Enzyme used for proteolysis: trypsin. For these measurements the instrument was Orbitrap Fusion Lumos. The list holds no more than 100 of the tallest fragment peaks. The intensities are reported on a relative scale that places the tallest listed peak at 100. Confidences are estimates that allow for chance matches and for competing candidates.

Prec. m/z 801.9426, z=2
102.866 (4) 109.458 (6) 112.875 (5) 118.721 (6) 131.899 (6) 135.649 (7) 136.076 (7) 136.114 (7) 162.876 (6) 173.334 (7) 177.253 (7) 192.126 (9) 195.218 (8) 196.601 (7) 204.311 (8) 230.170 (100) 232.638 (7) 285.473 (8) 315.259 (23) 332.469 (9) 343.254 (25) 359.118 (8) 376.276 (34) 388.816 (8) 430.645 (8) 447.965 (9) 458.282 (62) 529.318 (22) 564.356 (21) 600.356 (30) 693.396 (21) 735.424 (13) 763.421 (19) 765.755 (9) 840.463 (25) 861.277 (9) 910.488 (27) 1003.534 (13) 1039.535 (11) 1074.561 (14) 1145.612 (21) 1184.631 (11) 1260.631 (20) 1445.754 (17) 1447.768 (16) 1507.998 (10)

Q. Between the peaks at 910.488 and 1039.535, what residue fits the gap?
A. The step is 129.047; glutamate (E) has residue mass 129.043 and matches it.

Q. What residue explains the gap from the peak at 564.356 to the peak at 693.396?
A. The gap equals 129.040 and corresponds to glutamate (E), which has a residue mass of 129.043.

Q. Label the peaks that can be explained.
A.
| m/z | ion |
|---|---|
| 376.276 | y1 +K(tmt) |
| 564.356 | y3 +TS |
| 693.396 | y4 +E |
| 840.463 | y5 +F |
| 1003.534 | y6 +Y |
| 1074.561 | y7 +A |
| 1145.612 | y8 +A |
| 1260.631 | y9 +D |
| 343.254 | b1 +(tmt)-I |
| 458.282 | b2 +D |
| 529.318 | b3 +A |
| 600.356 | b4 +A |
| 763.421 | b5 +Y |
| 910.488 | b6 +F |
| 1039.535 | b7 +E |
| 315.259 | a1 |
| 735.424 | a5 |
| 136.076 | imm(Y) |
| 230.170 | intact tag |

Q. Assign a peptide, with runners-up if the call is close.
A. (tmt)-IDAAYFETSK(tmt)
Confidence: very strong, 99%